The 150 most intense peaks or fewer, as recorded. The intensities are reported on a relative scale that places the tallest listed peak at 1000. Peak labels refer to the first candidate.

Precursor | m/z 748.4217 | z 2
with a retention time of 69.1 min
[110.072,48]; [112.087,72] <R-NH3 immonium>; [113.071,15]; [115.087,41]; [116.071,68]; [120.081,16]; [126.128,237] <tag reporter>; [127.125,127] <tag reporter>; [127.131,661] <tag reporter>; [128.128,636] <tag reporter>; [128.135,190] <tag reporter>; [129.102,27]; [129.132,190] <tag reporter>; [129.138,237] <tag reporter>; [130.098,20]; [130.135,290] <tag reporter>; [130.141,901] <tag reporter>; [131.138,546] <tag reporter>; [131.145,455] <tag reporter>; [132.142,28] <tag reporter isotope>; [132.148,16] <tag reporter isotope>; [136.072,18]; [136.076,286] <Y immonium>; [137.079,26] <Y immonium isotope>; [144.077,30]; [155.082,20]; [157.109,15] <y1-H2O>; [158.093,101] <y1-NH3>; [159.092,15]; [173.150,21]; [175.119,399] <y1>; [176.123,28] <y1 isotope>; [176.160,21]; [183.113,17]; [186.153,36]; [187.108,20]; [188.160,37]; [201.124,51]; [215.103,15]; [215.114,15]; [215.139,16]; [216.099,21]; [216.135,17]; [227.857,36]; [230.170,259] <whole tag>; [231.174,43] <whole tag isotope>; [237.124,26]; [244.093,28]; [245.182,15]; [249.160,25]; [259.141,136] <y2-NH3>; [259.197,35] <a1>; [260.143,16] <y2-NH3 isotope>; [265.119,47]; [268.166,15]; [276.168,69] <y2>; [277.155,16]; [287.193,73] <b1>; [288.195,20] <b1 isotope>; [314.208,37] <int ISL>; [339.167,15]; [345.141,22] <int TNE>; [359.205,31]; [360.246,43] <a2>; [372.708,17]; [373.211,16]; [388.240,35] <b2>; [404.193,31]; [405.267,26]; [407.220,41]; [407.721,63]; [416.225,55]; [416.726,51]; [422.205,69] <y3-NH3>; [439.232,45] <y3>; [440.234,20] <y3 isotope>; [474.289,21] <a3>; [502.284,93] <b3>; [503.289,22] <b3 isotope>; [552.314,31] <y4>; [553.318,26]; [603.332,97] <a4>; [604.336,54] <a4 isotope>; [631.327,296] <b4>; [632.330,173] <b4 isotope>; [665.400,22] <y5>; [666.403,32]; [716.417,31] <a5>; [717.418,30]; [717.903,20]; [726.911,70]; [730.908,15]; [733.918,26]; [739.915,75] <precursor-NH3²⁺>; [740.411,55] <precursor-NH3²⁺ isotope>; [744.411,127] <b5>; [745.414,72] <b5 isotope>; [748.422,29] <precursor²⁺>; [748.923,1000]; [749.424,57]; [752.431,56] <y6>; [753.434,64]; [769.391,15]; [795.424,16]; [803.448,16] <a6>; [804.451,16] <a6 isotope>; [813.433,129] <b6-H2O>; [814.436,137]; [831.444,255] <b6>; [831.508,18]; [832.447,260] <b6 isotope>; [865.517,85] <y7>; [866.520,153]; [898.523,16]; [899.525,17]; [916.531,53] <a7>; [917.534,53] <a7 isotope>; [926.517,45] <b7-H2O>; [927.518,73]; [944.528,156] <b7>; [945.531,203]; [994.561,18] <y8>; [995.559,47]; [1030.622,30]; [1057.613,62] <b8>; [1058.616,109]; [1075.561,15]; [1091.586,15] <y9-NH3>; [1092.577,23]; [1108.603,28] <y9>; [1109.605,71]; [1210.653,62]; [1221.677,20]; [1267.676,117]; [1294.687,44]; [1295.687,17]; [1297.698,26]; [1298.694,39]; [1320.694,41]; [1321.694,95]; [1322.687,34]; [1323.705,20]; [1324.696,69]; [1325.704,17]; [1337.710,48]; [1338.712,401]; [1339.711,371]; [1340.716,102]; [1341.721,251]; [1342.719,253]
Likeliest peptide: [TMT6plex]-GTNEISLLYTR, 99%
Modifications: a TMT 6/10/11-plex tag on the N-terminus
Matched intensity: 62%
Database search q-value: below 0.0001
Protein match: LP09908p (Dmel\CG11095, Q9VY79)
Location: 95-105
Species: Drosophila melanogaster

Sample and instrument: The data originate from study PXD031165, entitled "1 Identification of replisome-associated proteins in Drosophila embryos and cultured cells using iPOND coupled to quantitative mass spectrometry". The origin of the sample is Drosophila melanogaster. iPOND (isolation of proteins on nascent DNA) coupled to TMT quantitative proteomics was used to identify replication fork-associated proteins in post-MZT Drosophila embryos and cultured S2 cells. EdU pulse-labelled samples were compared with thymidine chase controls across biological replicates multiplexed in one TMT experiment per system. Experimental condition: extract: iPOND streptavidin pull-down of EdU-labelled nascent chromatin; multiplexed conditions: EdU pulse and thymidine chase replicates. Enzyme: trypsin. Peptide fragmentation: HCD.